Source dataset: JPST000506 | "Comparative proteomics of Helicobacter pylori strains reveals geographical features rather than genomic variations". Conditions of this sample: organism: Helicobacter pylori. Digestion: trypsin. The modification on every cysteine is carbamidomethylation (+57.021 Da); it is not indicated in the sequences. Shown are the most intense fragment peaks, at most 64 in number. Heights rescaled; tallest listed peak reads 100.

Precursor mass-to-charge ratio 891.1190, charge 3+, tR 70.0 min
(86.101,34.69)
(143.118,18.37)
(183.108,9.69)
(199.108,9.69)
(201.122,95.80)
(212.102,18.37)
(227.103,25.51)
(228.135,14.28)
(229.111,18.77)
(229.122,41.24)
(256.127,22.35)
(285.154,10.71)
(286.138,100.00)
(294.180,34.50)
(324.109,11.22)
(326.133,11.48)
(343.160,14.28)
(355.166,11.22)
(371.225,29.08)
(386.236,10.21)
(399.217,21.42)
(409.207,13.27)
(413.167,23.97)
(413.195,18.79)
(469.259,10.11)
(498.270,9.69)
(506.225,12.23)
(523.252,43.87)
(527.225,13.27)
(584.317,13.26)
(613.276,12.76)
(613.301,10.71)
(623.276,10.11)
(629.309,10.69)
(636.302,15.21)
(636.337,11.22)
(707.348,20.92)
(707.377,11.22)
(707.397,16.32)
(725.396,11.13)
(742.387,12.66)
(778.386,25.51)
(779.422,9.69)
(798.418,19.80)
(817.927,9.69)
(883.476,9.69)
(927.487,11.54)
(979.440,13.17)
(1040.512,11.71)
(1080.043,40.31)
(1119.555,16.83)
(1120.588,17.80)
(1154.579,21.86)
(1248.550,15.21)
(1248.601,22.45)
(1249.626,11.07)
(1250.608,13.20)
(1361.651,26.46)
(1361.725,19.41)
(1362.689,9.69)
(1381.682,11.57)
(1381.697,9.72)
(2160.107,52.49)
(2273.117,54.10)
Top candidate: DLNINPEWISKIENLNAALNDFK
Probability correct: 90%
PTMs: none
Molecular formula: C120H187N31O38
Calculated mass: 2670.3653 Da
Error: -11.3 ppm
Intensity explained: 29%
Bond coverage: 9 of 22
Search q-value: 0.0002
Protein's organism: Helicobacter pylori
Precursor neutral mass: 2670.335 Da
Order taken from the database: D1-L2, I4-K11, E13-A17, F22-K23
Labelled peaks:
  201.122 a2
  523.252 y4
  229.122 b2
  294.180 y2
  778.386 b7-H2O
  1248.601 y11
  1361.725 y12
  343.160 b3
  409.207 y3
  527.225 internal NPEW
  506.225 y4-NH3
  326.133 b3-NH3
  636.337 y5
  707.377 y6
  613.301 internal PEWIS